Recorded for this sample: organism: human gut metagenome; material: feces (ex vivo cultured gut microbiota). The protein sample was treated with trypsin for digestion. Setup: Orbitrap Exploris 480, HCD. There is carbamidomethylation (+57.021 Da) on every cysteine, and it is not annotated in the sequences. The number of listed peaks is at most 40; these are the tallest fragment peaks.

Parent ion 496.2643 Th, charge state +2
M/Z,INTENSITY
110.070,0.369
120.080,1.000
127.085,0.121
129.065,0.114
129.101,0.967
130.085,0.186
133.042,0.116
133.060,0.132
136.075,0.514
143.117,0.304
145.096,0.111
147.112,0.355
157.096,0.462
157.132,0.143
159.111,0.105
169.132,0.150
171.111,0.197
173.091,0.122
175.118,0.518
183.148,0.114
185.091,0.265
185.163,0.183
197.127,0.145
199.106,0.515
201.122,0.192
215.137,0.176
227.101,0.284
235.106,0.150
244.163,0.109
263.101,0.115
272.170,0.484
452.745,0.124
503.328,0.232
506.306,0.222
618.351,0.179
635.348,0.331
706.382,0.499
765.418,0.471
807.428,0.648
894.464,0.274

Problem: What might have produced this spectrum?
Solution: {"SPTAEAIFR": "99%"}

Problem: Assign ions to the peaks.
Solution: immonium F at 120.080; a2 at 157.096; y1 at 175.118; b2 at 185.091; y8++ at 452.745; y4 at 506.306; y5 at 635.348; y6 at 706.382; y7 at 807.428